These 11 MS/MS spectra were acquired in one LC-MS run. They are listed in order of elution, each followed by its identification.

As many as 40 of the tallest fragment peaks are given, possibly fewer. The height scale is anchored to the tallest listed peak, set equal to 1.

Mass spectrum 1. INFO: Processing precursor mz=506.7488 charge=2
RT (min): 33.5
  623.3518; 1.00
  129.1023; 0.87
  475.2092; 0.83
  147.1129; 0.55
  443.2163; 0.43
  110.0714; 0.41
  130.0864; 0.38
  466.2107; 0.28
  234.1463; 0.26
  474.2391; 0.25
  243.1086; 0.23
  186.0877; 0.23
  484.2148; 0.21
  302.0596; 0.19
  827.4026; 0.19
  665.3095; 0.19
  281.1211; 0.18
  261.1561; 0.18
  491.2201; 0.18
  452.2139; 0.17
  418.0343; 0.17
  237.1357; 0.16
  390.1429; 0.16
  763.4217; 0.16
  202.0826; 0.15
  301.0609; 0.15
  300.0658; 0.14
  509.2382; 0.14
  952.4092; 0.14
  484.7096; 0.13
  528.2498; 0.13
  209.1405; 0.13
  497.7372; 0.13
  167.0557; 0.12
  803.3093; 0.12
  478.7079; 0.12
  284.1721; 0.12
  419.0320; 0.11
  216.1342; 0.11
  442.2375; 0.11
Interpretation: ANGM[Oxidation]PELHK
Assignment confidence: 99%
Competing matches: n/a
Molecular formula: C42H69N13O14S; Calculated mass: 1011.4808 Da
Labelled peaks:
  623.3518; 1.00 [y5]
  129.1023; 0.87 [y1-H2O]
  475.2092; 0.83 [unknown]
  147.1129; 0.55 [y1]
  443.2163; 0.43 [unknown]
  110.0714; 0.41 [immonium H]
  130.0864; 0.38 [y1-NH3]
  466.2107; 0.28 [unknown]
  234.1463; 0.26 [unknown]
  474.2391; 0.25 [unknown]
  243.1086; 0.23 [b3]
  186.0877; 0.23 [b2]
  484.2148; 0.21 [unknown]
  302.0596; 0.19 [unknown]
  827.4026; 0.19 [y7]
  665.3095; 0.19 [unknown]
  281.1211; 0.18 [unknown]
  261.1561; 0.18 [unknown]
  491.2201; 0.18 [unknown]
  452.2139; 0.17 [unknown]
  418.0343; 0.17 [unknown]
  237.1357; 0.16 [unknown]
  390.1429; 0.16 [b4]
  763.4217; 0.16 [unknown]
  202.0826; 0.15 [unknown]
  301.0609; 0.15 [unknown]
  300.0658; 0.14 [unknown]
  509.2382; 0.14 [unknown]
  952.4092; 0.14 [unknown]
  484.7096; 0.13 [unknown]
  528.2498; 0.13 [unknown]
  209.1405; 0.13 [unknown]
  497.7372; 0.13 [unknown]
  167.0557; 0.12 [unknown]
  803.3093; 0.12 [unknown]
  478.7079; 0.12 [unknown]
  284.1721; 0.12 [y2]
  419.0320; 0.11 [unknown]
  216.1342; 0.11 [unknown]
  442.2375; 0.11 [unknown]

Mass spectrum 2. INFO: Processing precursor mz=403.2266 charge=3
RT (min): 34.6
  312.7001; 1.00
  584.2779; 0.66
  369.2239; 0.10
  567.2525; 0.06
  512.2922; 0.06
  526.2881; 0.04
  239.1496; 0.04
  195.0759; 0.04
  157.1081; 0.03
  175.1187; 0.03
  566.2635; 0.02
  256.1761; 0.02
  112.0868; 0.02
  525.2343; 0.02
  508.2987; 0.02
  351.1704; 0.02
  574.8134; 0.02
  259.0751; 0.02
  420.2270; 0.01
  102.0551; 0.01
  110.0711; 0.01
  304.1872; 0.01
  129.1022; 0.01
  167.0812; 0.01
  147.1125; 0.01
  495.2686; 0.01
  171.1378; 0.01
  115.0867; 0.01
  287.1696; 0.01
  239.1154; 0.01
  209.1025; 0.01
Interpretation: RPGASDVRPPR
Assignment confidence: 90%
Competing matches: n/a
Molecular formula: C50H86N20O15; Calculated mass: 1206.6582 Da
Labelled peaks:
  312.7001; 1.00 [y5++]
  584.2779; 0.66 [b6]
  369.2239; 0.10 [y3]
  567.2525; 0.06 [b6-NH3]
  512.2922; 0.06 [unknown]
  526.2881; 0.04 [y10++]
  239.1496; 0.04 [unknown]
  195.0759; 0.04 [unknown]
  157.1081; 0.03 [y1-H2O]
  175.1187; 0.03 [y1]
  566.2635; 0.02 [b6-H2O]
  256.1761; 0.02 [int. VR]
  112.0868; 0.02 [immonium R-NH3]
  525.2343; 0.02 [unknown]
  508.2987; 0.02 [y4-NH3]
  351.1704; 0.02 [unknown]
  574.8134; 0.02 [unknown]
  259.0751; 0.02 [unknown]
  420.2270; 0.01 [b8++]
  102.0551; 0.01 [unknown]
  110.0711; 0.01 [unknown]
  304.1872; 0.01 [y5-NH3++]
  129.1022; 0.01 [unknown]
  167.0812; 0.01 [unknown]
  147.1125; 0.01 [unknown]
  495.2686; 0.01 [unknown]
  171.1378; 0.01 [unknown]
  115.0867; 0.01 [unknown]
  287.1696; 0.01 [unknown]
  239.1154; 0.01 [unknown]
  209.1025; 0.01 [unknown]

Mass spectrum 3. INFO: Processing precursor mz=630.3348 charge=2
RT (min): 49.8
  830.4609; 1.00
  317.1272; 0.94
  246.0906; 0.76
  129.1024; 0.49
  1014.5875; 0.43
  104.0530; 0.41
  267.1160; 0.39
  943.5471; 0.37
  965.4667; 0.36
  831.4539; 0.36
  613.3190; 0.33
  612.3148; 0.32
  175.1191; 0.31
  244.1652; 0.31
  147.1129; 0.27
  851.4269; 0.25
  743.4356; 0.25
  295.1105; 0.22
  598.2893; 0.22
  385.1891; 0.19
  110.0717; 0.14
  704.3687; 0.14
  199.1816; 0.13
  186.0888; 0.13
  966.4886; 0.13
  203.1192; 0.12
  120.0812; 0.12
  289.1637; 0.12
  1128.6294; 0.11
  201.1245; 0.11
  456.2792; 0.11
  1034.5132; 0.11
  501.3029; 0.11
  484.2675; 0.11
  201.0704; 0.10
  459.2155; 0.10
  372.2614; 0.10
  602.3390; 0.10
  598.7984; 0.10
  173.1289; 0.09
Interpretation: MNALSIEEKPK
Assignment confidence: 99%
Competing matches: n/a
Molecular formula: C54H94N14O18S; Calculated mass: 1258.6591 Da
Labelled peaks:
  830.4609; 1.00 [y7]
  317.1272; 0.94 [b3]
  246.0906; 0.76 [b2]
  129.1024; 0.49 [y1-H2O]
  1014.5875; 0.43 [y9]
  104.0530; 0.41 [immonium M]
  267.1160; 0.39 [unknown]
  943.5471; 0.37 [y8]
  965.4667; 0.36 [unknown]
  831.4539; 0.36 [unknown]
  613.3190; 0.33 [y5-NH3]
  612.3148; 0.32 [b6-H2O]
  175.1191; 0.31 [unknown]
  244.1652; 0.31 [y2]
  147.1129; 0.27 [y1]
  851.4269; 0.25 [unknown]
  743.4356; 0.25 [y6]
  295.1105; 0.22 [unknown]
  598.2893; 0.22 [unknown]
  385.1891; 0.19 [unknown]
  110.0717; 0.14 [unknown]
  704.3687; 0.14 [unknown]
  199.1816; 0.13 [unknown]
  186.0888; 0.13 [int. NA]
  966.4886; 0.13 [unknown]
  203.1192; 0.12 [unknown]
  120.0812; 0.12 [unknown]
  289.1637; 0.12 [unknown]
  1128.6294; 0.11 [y10]
  201.1245; 0.11 [int. LS]
  456.2792; 0.11 [unknown]
  1034.5132; 0.11 [unknown]
  501.3029; 0.11 [y4]
  484.2675; 0.11 [unknown]
  201.0704; 0.10 [unknown]
  459.2155; 0.10 [unknown]
  372.2614; 0.10 [y3]
  602.3390; 0.10 [unknown]
  598.7984; 0.10 [unknown]
  173.1289; 0.09 [int. LS-CO]

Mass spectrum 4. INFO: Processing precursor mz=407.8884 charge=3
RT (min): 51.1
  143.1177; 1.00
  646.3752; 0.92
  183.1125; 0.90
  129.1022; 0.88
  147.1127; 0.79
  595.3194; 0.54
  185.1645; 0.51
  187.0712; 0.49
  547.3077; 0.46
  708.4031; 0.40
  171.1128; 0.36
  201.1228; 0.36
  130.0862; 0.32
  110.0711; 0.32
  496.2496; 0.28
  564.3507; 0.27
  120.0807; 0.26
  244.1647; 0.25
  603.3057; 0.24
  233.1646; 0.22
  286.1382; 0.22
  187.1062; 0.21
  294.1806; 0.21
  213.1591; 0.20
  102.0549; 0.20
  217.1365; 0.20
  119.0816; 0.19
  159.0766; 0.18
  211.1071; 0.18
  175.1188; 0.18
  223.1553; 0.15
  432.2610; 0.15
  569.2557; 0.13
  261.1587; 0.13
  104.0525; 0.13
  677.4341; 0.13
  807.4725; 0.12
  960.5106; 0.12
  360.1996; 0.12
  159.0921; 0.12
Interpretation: EVGEVLVDHPK
Assignment confidence: 99%
Competing matches: n/a
Molecular formula: C54H88N14O18; Calculated mass: 1220.6401 Da
Labelled peaks:
  143.1177; 1.00 [unknown]
  646.3752; 0.92 [unknown]
  183.1125; 0.90 [unknown]
  129.1022; 0.88 [y1-H2O]
  147.1127; 0.79 [y1]
  595.3194; 0.54 [y5]
  185.1645; 0.51 [unknown]
  187.0712; 0.49 [unknown]
  547.3077; 0.46 [unknown]
  708.4031; 0.40 [y6]
  171.1128; 0.36 [unknown]
  201.1228; 0.36 [a2]
  130.0862; 0.32 [y1-NH3]
  110.0711; 0.32 [immonium H]
  496.2496; 0.28 [y4]
  564.3507; 0.27 [unknown]
  120.0807; 0.26 [unknown]
  244.1647; 0.25 [y2]
  603.3057; 0.24 [unknown]
  233.1646; 0.22 [unknown]
  286.1382; 0.22 [b3]
  187.1062; 0.21 [unknown]
  294.1806; 0.21 [unknown]
  213.1591; 0.20 [unknown]
  102.0549; 0.20 [a1]
  217.1365; 0.20 [unknown]
  119.0816; 0.19 [unknown]
  159.0766; 0.18 [unknown]
  211.1071; 0.18 [b2-H2O]
  175.1188; 0.18 [unknown]
  223.1553; 0.15 [unknown]
  432.2610; 0.15 [unknown]
  569.2557; 0.13 [unknown]
  261.1587; 0.13 [unknown]
  104.0525; 0.13 [unknown]
  677.4341; 0.13 [unknown]
  807.4725; 0.12 [y7]
  960.5106; 0.12 [unknown]
  360.1996; 0.12 [unknown]
  159.0921; 0.12 [unknown]

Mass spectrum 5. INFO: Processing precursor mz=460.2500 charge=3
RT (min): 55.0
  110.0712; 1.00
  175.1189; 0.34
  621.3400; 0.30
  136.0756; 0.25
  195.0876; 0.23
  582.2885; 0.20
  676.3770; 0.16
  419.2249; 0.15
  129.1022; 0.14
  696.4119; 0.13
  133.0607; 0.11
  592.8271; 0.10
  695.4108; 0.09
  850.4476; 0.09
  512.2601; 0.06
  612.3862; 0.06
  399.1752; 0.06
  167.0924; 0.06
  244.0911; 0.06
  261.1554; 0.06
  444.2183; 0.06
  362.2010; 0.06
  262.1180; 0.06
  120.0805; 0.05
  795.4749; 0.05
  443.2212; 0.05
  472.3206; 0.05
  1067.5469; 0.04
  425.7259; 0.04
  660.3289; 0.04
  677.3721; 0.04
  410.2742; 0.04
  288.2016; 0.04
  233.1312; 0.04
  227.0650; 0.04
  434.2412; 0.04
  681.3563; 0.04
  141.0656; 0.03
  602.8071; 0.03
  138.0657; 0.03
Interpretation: HGGFIPGIRPGDR
Assignment confidence: 99%
Competing matches: n/a
Molecular formula: C61H95N21O16; Calculated mass: 1377.7266 Da
Labelled peaks:
  110.0712; 1.00 [immonium H]
  175.1189; 0.34 [y1]
  621.3400; 0.30 [y12++]
  136.0756; 0.25 [unknown]
  195.0876; 0.23 [b2]
  582.2885; 0.20 [unknown]
  676.3770; 0.16 [unknown]
  419.2249; 0.15 [unknown]
  129.1022; 0.14 [unknown]
  696.4119; 0.13 [unknown]
  133.0607; 0.11 [unknown]
  592.8271; 0.10 [y11++]
  695.4108; 0.09 [unknown]
  850.4476; 0.09 [y8-NH3]
  512.2601; 0.06 [b5]
  612.3862; 0.06 [unknown]
  399.1752; 0.06 [b4]
  167.0924; 0.06 [a2]
  244.0911; 0.06 [unknown]
  261.1554; 0.06 [unknown]
  444.2183; 0.06 [y4]
  362.2010; 0.06 [unknown]
  262.1180; 0.06 [int. GGF]
  120.0805; 0.05 [immonium F]
  795.4749; 0.05 [unknown]
  443.2212; 0.05 [unknown]
  472.3206; 0.05 [unknown]
  1067.5469; 0.04 [unknown]
  425.7259; 0.04 [y8-NH3++]
  660.3289; 0.04 [unknown]
  677.3721; 0.04 [unknown]
  410.2742; 0.04 [unknown]
  288.2016; 0.04 [unknown]
  233.1312; 0.04 [unknown]
  227.0650; 0.04 [unknown]
  434.2412; 0.04 [y8++]
  681.3563; 0.04 [unknown]
  141.0656; 0.03 [unknown]
  602.8071; 0.03 [b12++]
  138.0657; 0.03 [unknown]

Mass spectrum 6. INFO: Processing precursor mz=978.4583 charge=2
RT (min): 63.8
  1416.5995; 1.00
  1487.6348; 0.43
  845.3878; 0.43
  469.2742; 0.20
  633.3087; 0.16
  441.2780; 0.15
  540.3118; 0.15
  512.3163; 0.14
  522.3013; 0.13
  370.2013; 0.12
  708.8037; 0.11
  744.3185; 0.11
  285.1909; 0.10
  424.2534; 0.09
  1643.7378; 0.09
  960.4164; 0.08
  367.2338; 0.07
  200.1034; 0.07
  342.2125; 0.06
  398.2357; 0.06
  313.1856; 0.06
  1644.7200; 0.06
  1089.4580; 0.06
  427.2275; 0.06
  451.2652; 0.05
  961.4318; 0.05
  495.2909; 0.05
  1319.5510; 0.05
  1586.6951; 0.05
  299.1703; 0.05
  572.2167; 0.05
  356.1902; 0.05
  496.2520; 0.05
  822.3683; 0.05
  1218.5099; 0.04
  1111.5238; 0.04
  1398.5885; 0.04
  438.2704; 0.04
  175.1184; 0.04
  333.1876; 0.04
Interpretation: AAGLGVAPTEEDPDHYASR
Assignment confidence: 99%
Competing matches: n/a
Molecular formula: C83H126N24O31; Calculated mass: 1954.9021 Da
Labelled peaks:
  1416.5995; 1.00 [y12]
  1487.6348; 0.43 [y13]
  845.3878; 0.43 [y7]
  469.2742; 0.20 [b6]
  633.3087; 0.16 [y5]
  441.2780; 0.15 [a6]
  540.3118; 0.15 [b7]
  512.3163; 0.14 [a7]
  522.3013; 0.13 [b7-H2O]
  370.2013; 0.12 [unknown]
  708.8037; 0.11 [y12++]
  744.3185; 0.11 [y13++]
  285.1909; 0.10 [a4]
  424.2534; 0.09 [unknown]
  1643.7378; 0.09 [y15]
  960.4164; 0.08 [y8]
  367.2338; 0.07 [unknown]
  200.1034; 0.07 [b3]
  342.2125; 0.06 [unknown]
  398.2357; 0.06 [unknown]
  313.1856; 0.06 [b4]
  1644.7200; 0.06 [unknown]
  1089.4580; 0.06 [y9]
  427.2275; 0.06 [unknown]
  451.2652; 0.05 [b6-H2O]
  961.4318; 0.05 [unknown]
  495.2909; 0.05 [unknown]
  1319.5510; 0.05 [y11]
  1586.6951; 0.05 [y14]
  299.1703; 0.05 [int. AGLG]
  572.2167; 0.05 [int. PTEED]
  356.1902; 0.05 [unknown]
  496.2520; 0.05 [y4]
  822.3683; 0.05 [y15++]
  1218.5099; 0.04 [y10]
  1111.5238; 0.04 [b12]
  1398.5885; 0.04 [y12-H2O]
  438.2704; 0.04 [unknown]
  175.1184; 0.04 [y1]
  333.1876; 0.04 [y3]

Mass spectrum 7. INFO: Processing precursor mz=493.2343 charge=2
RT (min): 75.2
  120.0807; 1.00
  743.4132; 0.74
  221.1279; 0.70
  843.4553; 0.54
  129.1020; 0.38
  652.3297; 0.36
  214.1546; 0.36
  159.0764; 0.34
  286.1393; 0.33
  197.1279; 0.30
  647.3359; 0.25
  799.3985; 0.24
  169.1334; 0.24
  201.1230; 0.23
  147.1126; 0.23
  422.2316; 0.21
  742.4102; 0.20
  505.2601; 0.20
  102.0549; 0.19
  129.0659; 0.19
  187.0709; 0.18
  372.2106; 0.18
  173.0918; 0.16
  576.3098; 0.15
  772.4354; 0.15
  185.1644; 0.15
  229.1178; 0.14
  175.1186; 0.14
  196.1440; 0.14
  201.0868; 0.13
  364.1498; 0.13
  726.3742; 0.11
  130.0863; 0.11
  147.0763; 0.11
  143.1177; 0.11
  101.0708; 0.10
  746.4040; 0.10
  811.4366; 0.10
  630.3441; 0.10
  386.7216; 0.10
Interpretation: DAFFDAATK
Assignment confidence: 99%
Competing matches: n/a
Molecular formula: C45H64N10O15; Calculated mass: 984.4553 Da
Labelled peaks:
  120.0807; 1.00 [immonium F]
  743.4132; 0.74 [unknown]
  221.1279; 0.70 [unknown]
  843.4553; 0.54 [unknown]
  129.1020; 0.38 [y1-H2O]
  652.3297; 0.36 [y6]
  214.1546; 0.36 [unknown]
  159.0764; 0.34 [a2]
  286.1393; 0.33 [unknown]
  197.1279; 0.30 [unknown]
  647.3359; 0.25 [unknown]
  799.3985; 0.24 [y7]
  169.1334; 0.24 [unknown]
  201.1230; 0.23 [unknown]
  147.1126; 0.23 [y1]
  422.2316; 0.21 [unknown]
  742.4102; 0.20 [unknown]
  505.2601; 0.20 [y5]
  102.0549; 0.19 [unknown]
  129.0659; 0.19 [unknown]
  187.0709; 0.18 [b2]
  372.2106; 0.18 [unknown]
  173.0918; 0.16 [unknown]
  576.3098; 0.15 [unknown]
  772.4354; 0.15 [unknown]
  185.1644; 0.15 [unknown]
  229.1178; 0.14 [unknown]
  175.1186; 0.14 [unknown]
  196.1440; 0.14 [unknown]
  201.0868; 0.13 [unknown]
  364.1498; 0.13 [unknown]
  726.3742; 0.11 [unknown]
  130.0863; 0.11 [y1-NH3]
  147.0763; 0.11 [unknown]
  143.1177; 0.11 [unknown]
  101.0708; 0.10 [unknown]
  746.4040; 0.10 [unknown]
  811.4366; 0.10 [unknown]
  630.3441; 0.10 [unknown]
  386.7216; 0.10 [unknown]
Further peaks fit a co-eluting peptide: TFDIGVPVADGEKK (3+, m/z 492.60): b3 364.1498, y6 647.3359, y7 746.4040, y8 843.4553

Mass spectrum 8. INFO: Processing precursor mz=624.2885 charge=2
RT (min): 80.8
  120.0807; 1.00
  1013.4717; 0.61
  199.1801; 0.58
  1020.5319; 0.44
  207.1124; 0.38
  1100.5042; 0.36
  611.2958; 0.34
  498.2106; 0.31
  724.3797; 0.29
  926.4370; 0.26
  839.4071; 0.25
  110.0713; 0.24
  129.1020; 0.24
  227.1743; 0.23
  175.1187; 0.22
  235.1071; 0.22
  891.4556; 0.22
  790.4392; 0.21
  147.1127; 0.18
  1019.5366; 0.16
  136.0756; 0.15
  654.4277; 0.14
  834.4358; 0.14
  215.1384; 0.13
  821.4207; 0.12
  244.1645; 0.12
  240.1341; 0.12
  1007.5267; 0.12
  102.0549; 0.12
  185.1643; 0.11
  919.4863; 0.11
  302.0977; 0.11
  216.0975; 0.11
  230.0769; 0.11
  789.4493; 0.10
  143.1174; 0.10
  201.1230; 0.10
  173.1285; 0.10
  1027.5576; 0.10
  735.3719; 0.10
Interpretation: FSSSDLIC[Carbamidomethyl]YR
Assignment confidence: 99%
Competing matches: n/a
Molecular formula: C54H82N14O18S; Calculated mass: 1246.5652 Da
Labelled peaks:
  120.0807; 1.00 [immonium F]
  1013.4717; 0.61 [y8]
  199.1801; 0.58 [int. LI-CO]
  1020.5319; 0.44 [unknown]
  207.1124; 0.38 [a2]
  1100.5042; 0.36 [y9]
  611.2958; 0.34 [y4]
  498.2106; 0.31 [y3]
  724.3797; 0.29 [y5]
  926.4370; 0.26 [y7]
  839.4071; 0.25 [y6]
  110.0713; 0.24 [unknown]
  129.1020; 0.24 [unknown]
  227.1743; 0.23 [int. LI]
  175.1187; 0.22 [y1]
  235.1071; 0.22 [b2]
  891.4556; 0.22 [unknown]
  790.4392; 0.21 [unknown]
  147.1127; 0.18 [unknown]
  1019.5366; 0.16 [unknown]
  136.0756; 0.15 [immonium Y]
  654.4277; 0.14 [unknown]
  834.4358; 0.14 [unknown]
  215.1384; 0.13 [unknown]
  821.4207; 0.12 [unknown]
  244.1645; 0.12 [unknown]
  240.1341; 0.12 [unknown]
  1007.5267; 0.12 [unknown]
  102.0549; 0.12 [unknown]
  185.1643; 0.11 [unknown]
  919.4863; 0.11 [unknown]
  302.0977; 0.11 [unknown]
  216.0975; 0.11 [unknown]
  230.0769; 0.11 [unknown]
  789.4493; 0.10 [unknown]
  143.1174; 0.10 [unknown]
  201.1230; 0.10 [unknown]
  173.1285; 0.10 [unknown]
  1027.5576; 0.10 [unknown]
  735.3719; 0.10 [unknown]

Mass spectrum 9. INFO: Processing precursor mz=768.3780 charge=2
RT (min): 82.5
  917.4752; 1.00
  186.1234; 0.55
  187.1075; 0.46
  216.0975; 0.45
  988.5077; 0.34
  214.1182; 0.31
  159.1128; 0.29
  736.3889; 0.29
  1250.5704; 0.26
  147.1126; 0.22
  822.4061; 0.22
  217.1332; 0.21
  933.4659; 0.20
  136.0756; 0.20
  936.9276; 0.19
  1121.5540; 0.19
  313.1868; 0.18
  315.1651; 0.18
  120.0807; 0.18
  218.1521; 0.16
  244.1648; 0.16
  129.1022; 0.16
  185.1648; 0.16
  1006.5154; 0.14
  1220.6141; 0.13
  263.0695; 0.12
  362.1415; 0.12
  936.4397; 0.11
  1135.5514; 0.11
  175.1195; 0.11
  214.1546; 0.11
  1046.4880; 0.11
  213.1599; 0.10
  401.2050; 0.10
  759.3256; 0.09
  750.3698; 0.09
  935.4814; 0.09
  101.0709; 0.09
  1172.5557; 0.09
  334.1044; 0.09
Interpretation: SVVDM[Oxidation]APETMGALAK
Assignment confidence: 99%
Competing matches: n/a
Molecular formula: C64H110N16O23S2; Calculated mass: 1534.7371 Da
Labelled peaks:
  917.4752; 1.00 [y9]
  186.1234; 0.55 [unknown]
  187.1075; 0.46 [b2]
  216.0975; 0.45 [unknown]
  988.5077; 0.34 [y10]
  214.1182; 0.31 [unknown]
  159.1128; 0.29 [a2]
  736.3889; 0.29 [unknown]
  1250.5704; 0.26 [y12]
  147.1126; 0.22 [y1]
  822.4061; 0.22 [unknown]
  217.1332; 0.21 [unknown]
  933.4659; 0.20 [unknown]
  136.0756; 0.20 [unknown]
  936.9276; 0.19 [unknown]
  1121.5540; 0.19 [unknown]
  313.1868; 0.18 [int. GALA]
  315.1651; 0.18 [unknown]
  120.0807; 0.18 [unknown]
  218.1521; 0.16 [y2]
  244.1648; 0.16 [unknown]
  129.1022; 0.16 [y1-H2O]
  185.1648; 0.16 [unknown]
  1006.5154; 0.14 [unknown]
  1220.6141; 0.13 [unknown]
  263.0695; 0.12 [unknown]
  362.1415; 0.12 [unknown]
  936.4397; 0.11 [unknown]
  1135.5514; 0.11 [y11]
  175.1195; 0.11 [unknown]
  214.1546; 0.11 [unknown]
  1046.4880; 0.11 [unknown]
  213.1599; 0.10 [unknown]
  401.2050; 0.10 [b4]
  759.3256; 0.09 [unknown]
  750.3698; 0.09 [unknown]
  935.4814; 0.09 [unknown]
  101.0709; 0.09 [unknown]
  1172.5557; 0.09 [unknown]
  334.1044; 0.09 [int. DM[Oxidation]A]

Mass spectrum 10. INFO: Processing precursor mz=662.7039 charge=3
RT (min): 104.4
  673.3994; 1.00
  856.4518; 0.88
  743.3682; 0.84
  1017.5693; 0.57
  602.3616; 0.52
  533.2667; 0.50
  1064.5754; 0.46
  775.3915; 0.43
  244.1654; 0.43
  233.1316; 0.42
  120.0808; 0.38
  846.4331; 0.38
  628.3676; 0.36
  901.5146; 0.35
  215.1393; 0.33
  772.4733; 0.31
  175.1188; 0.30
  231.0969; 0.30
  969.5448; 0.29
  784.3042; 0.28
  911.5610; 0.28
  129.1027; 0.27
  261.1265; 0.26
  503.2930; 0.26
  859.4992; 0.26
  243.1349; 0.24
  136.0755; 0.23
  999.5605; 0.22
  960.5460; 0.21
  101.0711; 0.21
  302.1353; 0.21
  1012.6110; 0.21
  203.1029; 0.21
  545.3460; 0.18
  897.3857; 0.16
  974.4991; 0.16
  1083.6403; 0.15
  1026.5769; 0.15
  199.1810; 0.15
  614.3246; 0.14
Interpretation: RTGDALELIGTSVAVSQLR
Assignment confidence: 99%
Competing matches: n/a
Molecular formula: C84H148N26O29; Calculated mass: 1985.0906 Da
Labelled peaks:
  673.3994; 1.00 [y6]
  856.4518; 0.88 [b8]
  743.3682; 0.84 [b7]
  1017.5693; 0.57 [y10]
  602.3616; 0.52 [y5]
  533.2667; 0.50 [unknown]
  1064.5754; 0.46 [unknown]
  775.3915; 0.43 [unknown]
  244.1654; 0.43 [unknown]
  233.1316; 0.42 [unknown]
  120.0808; 0.38 [unknown]
  846.4331; 0.38 [unknown]
  628.3676; 0.36 [unknown]
  901.5146; 0.35 [unknown]
  215.1393; 0.33 [int. LE-CO]
  772.4733; 0.31 [y7]
  175.1188; 0.30 [y1]
  231.0969; 0.30 [unknown]
  969.5448; 0.29 [b9]
  784.3042; 0.28 [unknown]
  911.5610; 0.28 [unknown]
  129.1027; 0.27 [unknown]
  261.1265; 0.26 [unknown]
  503.2930; 0.26 [y4]
  859.4992; 0.26 [y8]
  243.1349; 0.24 [int. LE]
  136.0755; 0.23 [unknown]
  999.5605; 0.22 [y10-H2O]
  960.5460; 0.21 [y9]
  101.0711; 0.21 [immonium Q]
  302.1353; 0.21 [unknown]
  1012.6110; 0.21 [unknown]
  203.1029; 0.21 [unknown]
  545.3460; 0.18 [unknown]
  897.3857; 0.16 [unknown]
  974.4991; 0.16 [unknown]
  1083.6403; 0.15 [unknown]
  1026.5769; 0.15 [unknown]
  199.1810; 0.15 [unknown]
  614.3246; 0.14 [b6]
Further peaks fit a co-eluting peptide: TEAYLAGFSAQALEGTEAR (3+, m/z 662.32): b2 231.0969, b3 302.1353, y5 533.2667, y7 775.3915, y8 846.4331

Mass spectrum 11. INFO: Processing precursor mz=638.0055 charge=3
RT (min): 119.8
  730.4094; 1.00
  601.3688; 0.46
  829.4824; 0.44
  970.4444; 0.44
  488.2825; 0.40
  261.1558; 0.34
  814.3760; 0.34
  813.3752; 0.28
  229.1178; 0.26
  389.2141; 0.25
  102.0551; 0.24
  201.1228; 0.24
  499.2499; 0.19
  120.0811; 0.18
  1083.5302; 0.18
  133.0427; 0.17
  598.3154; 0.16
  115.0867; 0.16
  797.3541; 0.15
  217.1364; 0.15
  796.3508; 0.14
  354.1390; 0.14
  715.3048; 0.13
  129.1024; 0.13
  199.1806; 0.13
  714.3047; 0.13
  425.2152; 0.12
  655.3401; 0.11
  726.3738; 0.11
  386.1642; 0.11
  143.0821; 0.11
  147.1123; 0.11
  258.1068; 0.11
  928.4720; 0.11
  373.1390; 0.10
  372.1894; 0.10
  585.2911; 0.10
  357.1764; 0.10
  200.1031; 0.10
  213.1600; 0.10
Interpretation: AAGADIVGAEDLVEIVQGGK
Assignment confidence: 99%
Competing matches: n/a
Molecular formula: C82H138N22O30; Calculated mass: 1910.9949 Da
Labelled peaks:
  730.4094; 1.00 [y7]
  601.3688; 0.46 [y6]
  829.4824; 0.44 [y8]
  970.4444; 0.44 [b11]
  488.2825; 0.40 [y5]
  261.1558; 0.34 [y3]
  814.3760; 0.34 [unknown]
  813.3752; 0.28 [unknown]
  229.1178; 0.26 [int. DI]
  389.2141; 0.25 [y4]
  102.0551; 0.24 [immonium E]
  201.1228; 0.24 [int. DI-CO]
  499.2499; 0.19 [b6]
  120.0811; 0.18 [unknown]
  1083.5302; 0.18 [b12]
  133.0427; 0.17 [unknown]
  598.3154; 0.16 [b7]
  115.0867; 0.16 [a2]
  797.3541; 0.15 [unknown]
  217.1364; 0.15 [unknown]
  796.3508; 0.14 [unknown]
  354.1390; 0.14 [unknown]
  715.3048; 0.13 [unknown]
  129.1024; 0.13 [y1-H2O]
  199.1806; 0.13 [unknown]
  714.3047; 0.13 [unknown]
  425.2152; 0.12 [unknown]
  655.3401; 0.11 [b8]
  726.3738; 0.11 [b9]
  386.1642; 0.11 [b5]
  143.0821; 0.11 [b2]
  147.1123; 0.11 [y1]
  258.1068; 0.11 [int. GAE]
  928.4720; 0.11 [unknown]
  373.1390; 0.10 [unknown]
  372.1894; 0.10 [y4-NH3]
  585.2911; 0.10 [unknown]
  357.1764; 0.10 [int. GADI]
  200.1031; 0.10 [b3]
  213.1600; 0.10 [int. IV]

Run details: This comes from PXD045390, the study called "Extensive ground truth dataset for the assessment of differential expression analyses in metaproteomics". Protein cleavage by trypsin. Instrument and fragmentation method: Orbitrap Exploris 480, HCD.